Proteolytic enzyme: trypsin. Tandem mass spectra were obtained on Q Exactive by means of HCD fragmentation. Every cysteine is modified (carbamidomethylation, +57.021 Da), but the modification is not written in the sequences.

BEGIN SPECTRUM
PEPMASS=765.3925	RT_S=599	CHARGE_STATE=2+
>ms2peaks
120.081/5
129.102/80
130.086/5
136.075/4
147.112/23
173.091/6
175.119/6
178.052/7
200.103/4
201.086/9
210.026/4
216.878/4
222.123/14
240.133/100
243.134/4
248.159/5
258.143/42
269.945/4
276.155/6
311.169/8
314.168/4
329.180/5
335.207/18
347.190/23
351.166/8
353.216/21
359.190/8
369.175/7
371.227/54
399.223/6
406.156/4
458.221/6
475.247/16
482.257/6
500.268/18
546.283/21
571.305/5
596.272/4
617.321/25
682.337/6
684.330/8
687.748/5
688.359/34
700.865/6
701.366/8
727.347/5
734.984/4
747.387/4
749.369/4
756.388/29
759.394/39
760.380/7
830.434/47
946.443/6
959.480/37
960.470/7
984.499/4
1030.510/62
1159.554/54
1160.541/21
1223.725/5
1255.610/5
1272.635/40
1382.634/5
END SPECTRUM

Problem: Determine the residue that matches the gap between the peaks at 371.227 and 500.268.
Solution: That is a gap of 129.041, so it matches glutamate (E) (residue mass 129.043).

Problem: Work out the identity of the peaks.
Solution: y1 +K (147.11); y2 +E (276.16); y3 +A (347.19); y4 +Q (475.25); y5 +A (546.28); y6 +A (617.32); y7 +A (688.36); y8 +A (759.39); y9 +A (830.43); y10 +E (959.48); y11 +A (1030.51); y12 +E (1159.55); y13 +L (1272.64); y14²⁺ +K (700.87); b2 +EK (258.14); b3 +L (371.23); b4 +E (500.27); b5 +A (571.31); b10 (984.50); y1-H2O (129.10); y1-NH3 (130.09); y3-H2O (329.18); y4-NH3 (458.22); y13-NH3 (1255.61); b2-H2O (240.13); b3-H2O (353.22); b4-H2O (482.26); b6-H2O (682.34); precursor-H2O²⁺ (756.39); internal-EA-CO (173.09); internal-AQ (200.10); internal-EA (201.09); internal-LE (243.13); internal-LEA (314.17); y14²⁺ isotope (701.37)

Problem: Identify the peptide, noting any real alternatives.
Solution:
1. EKLEAEAAAAAQAEK	almost certain

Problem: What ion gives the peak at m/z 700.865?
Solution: The identity of the m/z 700.865 peak is y14²⁺: the last 14 residues (KLEAEAAAAAQAEK), charge 2+.

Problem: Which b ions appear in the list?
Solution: b2, b3, b4, b5 and b10.